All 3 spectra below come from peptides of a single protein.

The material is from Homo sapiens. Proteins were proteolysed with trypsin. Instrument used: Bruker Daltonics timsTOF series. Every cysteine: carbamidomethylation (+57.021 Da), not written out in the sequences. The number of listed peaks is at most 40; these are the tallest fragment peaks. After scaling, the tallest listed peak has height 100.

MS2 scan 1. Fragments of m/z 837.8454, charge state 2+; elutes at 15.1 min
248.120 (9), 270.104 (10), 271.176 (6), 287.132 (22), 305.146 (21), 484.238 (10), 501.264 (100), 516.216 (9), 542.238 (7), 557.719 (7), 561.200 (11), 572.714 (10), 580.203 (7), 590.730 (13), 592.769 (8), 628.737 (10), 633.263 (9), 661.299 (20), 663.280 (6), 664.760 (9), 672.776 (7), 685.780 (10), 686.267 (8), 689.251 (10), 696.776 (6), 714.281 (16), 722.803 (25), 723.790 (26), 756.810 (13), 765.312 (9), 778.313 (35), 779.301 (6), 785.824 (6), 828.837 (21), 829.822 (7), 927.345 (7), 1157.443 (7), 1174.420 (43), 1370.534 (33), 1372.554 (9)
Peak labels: y2 = 248.120; y3-18 = 287.132; y3 = 305.146; y5-17 = 484.238; y5 = 501.264; b5 = 561.200; y6 = 661.299; b12(2+) = 685.780; y12-18(2+) = 686.267; b6 = 689.251; b13(2+) = 714.281; y13(2+) = 723.790; b14(2+) = 778.313; precursor-18(2+) = 828.837; b8 = 927.345; b10 = 1174.420; b12 = 1370.534
Possible sequences: {"DIGCDQHTSCPVGQT": "99%"}

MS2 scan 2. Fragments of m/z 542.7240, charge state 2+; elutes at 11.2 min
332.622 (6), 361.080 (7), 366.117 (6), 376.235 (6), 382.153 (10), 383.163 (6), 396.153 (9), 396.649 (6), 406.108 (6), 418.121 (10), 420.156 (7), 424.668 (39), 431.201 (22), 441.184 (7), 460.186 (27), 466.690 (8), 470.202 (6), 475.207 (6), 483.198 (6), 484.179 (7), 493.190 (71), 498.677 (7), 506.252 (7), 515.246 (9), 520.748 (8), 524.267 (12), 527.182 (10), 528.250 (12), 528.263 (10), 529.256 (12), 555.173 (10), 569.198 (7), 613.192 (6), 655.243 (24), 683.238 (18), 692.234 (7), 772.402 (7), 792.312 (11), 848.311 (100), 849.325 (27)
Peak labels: b6(2+) = 396.153; internal-CCP = 418.121; b7(2+) = 424.668; y4 = 431.201; b8(2+) = 460.186; y8(2+) = 493.190; y5 = 528.263; y7 = 848.311
Possible sequences: {"VHCCPHGAF": "99%"}

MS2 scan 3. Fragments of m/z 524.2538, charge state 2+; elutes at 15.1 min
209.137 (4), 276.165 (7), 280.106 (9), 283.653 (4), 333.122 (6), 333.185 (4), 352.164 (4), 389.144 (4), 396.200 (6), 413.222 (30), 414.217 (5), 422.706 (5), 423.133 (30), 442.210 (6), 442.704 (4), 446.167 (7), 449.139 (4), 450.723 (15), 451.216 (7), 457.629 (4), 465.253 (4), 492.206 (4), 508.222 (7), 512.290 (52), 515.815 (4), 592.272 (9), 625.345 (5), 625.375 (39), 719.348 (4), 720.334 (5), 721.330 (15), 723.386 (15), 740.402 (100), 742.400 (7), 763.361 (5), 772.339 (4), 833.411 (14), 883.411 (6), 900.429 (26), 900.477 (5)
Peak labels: y2 = 276.165; a2 = 280.106; internal-CDL = 389.144; y3-17 = 396.200; y3 = 413.222; b3 = 423.133; y7-17(2+) = 442.210; y7(2+) = 450.723; y4 = 512.290; y5 = 625.375; y6 = 740.402; b6 = 772.339; y7-17 = 883.411; y7 = 900.429
Possible sequences: {"FCDLVHTR": "99%"}

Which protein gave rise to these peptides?
Progranulin (GRN, P28799).

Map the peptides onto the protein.
VHCCPHGAF (162-170), FCDLVHTR (170-177), DIGCDQHTSCPVGQT (441-455).

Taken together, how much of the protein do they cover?
Sequence coverage is 5% (31 of 593 residues).